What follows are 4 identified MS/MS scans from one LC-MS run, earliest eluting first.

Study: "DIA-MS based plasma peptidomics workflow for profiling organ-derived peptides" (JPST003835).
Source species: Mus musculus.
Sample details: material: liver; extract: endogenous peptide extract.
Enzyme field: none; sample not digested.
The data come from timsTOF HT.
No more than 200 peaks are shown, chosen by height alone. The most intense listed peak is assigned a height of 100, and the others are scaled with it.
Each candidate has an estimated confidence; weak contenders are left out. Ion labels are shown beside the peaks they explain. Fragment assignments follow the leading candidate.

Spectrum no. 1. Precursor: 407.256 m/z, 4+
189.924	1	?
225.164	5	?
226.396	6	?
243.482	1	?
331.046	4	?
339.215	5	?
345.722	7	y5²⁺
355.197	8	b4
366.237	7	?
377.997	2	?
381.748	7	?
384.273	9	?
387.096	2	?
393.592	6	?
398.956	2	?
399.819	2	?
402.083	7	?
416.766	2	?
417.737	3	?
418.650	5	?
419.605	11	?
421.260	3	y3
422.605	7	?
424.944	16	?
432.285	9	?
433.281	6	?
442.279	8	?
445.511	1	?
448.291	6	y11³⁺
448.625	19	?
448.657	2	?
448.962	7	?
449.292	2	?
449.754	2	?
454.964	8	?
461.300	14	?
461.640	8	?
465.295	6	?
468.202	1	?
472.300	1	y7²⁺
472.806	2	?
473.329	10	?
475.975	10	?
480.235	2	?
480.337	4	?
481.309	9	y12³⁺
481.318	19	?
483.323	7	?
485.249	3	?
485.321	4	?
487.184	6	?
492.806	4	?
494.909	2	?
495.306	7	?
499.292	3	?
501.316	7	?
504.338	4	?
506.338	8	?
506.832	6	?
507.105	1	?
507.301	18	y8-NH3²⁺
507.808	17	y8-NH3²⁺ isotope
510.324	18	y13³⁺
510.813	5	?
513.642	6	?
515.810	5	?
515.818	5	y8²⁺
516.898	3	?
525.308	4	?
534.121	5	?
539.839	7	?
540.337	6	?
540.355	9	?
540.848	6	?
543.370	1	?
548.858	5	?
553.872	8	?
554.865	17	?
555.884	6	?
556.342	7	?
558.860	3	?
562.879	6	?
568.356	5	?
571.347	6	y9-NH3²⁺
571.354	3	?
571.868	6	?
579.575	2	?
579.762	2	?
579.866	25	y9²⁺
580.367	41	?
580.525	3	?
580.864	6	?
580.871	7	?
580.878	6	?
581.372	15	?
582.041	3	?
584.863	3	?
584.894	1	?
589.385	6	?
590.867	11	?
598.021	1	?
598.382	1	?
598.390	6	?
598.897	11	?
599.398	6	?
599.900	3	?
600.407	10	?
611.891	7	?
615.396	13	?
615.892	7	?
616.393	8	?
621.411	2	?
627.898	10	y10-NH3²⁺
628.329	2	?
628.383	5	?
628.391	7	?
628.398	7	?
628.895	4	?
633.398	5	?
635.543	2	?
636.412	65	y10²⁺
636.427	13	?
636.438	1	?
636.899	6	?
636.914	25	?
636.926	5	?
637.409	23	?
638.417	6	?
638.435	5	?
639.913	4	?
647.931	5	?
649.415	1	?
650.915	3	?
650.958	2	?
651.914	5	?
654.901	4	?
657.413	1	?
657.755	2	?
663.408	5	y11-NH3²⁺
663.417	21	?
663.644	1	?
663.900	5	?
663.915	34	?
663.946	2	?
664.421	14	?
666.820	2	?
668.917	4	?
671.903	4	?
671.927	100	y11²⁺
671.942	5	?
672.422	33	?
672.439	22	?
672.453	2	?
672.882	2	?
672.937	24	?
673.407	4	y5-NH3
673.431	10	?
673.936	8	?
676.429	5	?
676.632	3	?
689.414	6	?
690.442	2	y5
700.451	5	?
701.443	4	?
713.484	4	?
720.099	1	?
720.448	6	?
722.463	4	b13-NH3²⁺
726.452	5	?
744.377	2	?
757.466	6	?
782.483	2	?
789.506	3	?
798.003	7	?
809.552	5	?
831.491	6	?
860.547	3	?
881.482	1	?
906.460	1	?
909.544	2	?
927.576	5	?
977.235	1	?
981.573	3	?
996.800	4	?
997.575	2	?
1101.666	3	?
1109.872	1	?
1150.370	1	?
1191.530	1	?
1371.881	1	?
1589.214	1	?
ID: PSVALKSPRLRRVF
Probability: 99%

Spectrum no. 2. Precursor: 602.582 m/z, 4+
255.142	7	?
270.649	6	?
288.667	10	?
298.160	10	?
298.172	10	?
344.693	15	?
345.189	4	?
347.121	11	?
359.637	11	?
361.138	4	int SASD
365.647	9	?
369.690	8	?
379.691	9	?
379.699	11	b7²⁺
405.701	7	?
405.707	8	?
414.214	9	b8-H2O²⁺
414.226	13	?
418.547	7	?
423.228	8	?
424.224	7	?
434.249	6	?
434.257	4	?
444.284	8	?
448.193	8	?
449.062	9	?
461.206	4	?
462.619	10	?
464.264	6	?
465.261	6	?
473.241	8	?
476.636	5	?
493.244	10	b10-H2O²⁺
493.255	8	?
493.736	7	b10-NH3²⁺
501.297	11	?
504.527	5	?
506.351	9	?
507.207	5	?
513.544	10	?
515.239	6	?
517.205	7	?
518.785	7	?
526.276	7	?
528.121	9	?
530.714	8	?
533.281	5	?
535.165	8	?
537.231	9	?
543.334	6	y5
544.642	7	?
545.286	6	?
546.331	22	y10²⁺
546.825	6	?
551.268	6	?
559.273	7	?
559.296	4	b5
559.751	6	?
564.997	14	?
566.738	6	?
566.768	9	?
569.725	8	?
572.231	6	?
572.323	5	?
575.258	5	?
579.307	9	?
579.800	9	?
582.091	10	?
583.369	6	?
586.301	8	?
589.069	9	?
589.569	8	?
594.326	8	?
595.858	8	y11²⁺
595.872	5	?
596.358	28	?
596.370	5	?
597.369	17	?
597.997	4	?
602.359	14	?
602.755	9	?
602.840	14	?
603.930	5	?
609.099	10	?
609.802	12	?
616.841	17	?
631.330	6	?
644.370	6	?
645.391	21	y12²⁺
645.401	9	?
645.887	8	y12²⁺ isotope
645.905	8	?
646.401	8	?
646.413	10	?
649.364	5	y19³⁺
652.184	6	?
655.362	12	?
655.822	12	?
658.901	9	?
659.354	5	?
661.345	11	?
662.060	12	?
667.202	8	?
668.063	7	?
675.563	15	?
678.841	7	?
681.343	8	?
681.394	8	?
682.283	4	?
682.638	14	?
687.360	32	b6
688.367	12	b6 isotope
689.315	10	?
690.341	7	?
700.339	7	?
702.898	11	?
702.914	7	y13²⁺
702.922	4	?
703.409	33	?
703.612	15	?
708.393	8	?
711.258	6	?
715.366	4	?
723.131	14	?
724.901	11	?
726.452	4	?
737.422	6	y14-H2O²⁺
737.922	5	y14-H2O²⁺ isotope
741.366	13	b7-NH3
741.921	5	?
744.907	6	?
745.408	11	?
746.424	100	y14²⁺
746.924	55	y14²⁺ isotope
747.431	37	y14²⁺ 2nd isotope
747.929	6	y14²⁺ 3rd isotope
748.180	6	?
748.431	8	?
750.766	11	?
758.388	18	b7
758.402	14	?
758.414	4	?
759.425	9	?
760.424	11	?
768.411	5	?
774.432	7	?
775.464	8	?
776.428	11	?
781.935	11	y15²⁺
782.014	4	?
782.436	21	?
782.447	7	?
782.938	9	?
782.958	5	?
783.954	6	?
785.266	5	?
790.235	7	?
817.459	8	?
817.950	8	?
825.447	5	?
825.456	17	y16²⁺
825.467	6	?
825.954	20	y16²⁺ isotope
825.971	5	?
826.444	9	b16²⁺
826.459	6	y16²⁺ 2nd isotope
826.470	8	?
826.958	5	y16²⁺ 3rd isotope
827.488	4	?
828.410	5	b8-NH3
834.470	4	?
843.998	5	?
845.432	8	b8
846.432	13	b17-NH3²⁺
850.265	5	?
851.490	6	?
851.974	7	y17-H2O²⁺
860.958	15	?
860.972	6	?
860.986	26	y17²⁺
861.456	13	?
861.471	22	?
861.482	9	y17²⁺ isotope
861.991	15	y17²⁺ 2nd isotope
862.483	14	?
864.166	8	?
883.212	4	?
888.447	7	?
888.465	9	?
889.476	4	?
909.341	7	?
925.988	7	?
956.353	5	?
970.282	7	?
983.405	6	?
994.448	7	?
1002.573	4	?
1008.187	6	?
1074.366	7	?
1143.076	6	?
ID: SARFPQASASDVVVVHGRRTPIG
Probability: 90%

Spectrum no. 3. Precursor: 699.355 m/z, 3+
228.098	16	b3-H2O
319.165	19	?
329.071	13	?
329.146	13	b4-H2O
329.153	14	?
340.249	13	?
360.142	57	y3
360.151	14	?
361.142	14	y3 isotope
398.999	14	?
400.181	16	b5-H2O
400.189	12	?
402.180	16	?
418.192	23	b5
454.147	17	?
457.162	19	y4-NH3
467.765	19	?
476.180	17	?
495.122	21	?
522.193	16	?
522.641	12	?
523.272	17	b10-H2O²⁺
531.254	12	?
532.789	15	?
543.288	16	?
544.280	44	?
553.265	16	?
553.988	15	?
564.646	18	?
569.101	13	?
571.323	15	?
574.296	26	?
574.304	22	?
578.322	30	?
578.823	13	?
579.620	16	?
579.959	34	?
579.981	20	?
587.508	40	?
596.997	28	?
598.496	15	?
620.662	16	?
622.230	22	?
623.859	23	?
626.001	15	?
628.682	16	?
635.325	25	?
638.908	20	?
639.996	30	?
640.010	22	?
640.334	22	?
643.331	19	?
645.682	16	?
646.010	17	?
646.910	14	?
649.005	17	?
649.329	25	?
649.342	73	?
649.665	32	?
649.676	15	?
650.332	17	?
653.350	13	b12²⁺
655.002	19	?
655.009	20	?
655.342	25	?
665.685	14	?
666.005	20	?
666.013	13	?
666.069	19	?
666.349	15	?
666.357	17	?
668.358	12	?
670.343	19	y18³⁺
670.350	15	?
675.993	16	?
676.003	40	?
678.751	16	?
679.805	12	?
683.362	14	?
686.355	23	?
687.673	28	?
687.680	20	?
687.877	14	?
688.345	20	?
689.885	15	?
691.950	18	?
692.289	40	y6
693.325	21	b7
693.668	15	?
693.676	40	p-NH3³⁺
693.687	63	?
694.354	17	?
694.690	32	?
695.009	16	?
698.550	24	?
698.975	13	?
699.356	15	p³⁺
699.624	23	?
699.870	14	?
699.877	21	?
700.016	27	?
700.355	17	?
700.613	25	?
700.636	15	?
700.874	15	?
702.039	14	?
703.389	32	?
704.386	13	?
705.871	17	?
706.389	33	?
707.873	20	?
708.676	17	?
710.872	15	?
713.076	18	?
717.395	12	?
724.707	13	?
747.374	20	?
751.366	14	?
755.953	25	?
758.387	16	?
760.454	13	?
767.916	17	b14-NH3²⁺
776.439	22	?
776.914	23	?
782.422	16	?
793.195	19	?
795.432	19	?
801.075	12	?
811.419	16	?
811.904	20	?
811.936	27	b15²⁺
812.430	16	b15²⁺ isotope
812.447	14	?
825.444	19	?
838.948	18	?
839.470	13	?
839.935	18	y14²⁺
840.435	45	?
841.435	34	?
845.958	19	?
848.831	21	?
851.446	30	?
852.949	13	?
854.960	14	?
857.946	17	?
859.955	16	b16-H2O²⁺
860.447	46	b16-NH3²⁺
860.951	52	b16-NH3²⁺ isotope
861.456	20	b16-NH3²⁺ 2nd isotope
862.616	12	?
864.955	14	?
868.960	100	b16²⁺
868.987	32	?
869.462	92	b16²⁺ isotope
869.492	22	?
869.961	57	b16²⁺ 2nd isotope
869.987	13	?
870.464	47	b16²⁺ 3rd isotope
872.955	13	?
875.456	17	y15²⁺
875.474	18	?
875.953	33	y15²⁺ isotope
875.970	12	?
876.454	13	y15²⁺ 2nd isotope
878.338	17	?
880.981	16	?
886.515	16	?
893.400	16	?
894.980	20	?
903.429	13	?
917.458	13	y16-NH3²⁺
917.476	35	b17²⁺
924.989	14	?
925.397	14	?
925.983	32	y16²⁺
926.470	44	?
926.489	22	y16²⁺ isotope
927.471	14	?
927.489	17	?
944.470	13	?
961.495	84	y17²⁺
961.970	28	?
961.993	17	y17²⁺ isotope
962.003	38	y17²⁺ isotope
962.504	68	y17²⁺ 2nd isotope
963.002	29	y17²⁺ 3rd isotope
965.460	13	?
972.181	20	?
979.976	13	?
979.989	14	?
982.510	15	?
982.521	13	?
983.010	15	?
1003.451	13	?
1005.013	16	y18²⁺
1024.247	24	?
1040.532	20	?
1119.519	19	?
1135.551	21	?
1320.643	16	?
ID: SSATAFQRITNKVFANPED
Probability: 99%

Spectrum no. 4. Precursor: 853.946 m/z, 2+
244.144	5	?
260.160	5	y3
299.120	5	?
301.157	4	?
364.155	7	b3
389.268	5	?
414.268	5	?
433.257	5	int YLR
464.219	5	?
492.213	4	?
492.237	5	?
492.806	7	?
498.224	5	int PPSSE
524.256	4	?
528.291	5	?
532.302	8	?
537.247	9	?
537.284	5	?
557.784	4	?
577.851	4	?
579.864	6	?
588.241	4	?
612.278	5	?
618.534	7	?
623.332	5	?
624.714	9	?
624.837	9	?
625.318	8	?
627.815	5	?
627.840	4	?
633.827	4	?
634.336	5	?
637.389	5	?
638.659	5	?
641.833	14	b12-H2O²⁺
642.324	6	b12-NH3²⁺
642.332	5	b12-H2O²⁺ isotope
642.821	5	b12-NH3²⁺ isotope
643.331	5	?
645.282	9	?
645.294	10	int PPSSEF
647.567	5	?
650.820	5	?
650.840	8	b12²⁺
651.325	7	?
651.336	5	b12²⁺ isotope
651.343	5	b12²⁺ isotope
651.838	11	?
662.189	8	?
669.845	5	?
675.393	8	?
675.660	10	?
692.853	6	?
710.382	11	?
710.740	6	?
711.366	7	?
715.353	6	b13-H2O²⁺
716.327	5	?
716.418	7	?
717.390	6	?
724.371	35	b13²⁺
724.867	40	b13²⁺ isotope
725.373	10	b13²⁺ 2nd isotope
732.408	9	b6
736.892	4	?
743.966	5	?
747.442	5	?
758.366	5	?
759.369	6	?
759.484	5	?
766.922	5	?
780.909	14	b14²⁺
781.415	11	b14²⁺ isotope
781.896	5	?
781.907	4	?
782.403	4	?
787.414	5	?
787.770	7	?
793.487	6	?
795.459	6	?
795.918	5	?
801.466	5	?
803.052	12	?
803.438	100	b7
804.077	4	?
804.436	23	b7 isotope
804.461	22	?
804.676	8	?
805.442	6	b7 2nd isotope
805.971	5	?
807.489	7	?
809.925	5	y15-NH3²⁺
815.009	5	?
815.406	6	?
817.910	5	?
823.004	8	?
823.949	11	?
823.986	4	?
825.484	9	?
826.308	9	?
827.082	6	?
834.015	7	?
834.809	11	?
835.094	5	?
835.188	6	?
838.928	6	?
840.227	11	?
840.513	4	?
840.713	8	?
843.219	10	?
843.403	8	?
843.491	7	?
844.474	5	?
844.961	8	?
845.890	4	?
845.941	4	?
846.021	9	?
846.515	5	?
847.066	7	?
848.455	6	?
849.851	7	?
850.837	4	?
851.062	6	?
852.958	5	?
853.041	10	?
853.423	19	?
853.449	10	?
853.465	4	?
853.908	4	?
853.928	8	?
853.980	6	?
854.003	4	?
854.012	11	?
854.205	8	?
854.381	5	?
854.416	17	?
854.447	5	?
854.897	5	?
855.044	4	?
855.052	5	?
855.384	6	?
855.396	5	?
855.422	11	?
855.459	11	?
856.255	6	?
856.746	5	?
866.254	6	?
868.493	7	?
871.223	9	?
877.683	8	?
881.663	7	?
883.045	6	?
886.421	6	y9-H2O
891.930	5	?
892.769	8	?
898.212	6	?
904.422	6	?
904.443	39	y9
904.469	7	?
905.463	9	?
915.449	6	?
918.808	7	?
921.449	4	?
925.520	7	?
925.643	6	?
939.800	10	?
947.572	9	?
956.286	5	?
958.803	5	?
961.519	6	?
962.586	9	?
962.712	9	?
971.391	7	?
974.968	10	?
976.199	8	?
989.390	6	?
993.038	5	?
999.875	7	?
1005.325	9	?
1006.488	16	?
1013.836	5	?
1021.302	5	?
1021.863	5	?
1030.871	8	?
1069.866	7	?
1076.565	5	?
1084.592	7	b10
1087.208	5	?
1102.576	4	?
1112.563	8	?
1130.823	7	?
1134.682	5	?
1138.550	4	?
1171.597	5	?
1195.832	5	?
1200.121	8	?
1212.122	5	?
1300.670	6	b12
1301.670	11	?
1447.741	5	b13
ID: AEYLRVAPPSSEFIGA
Probability: 90%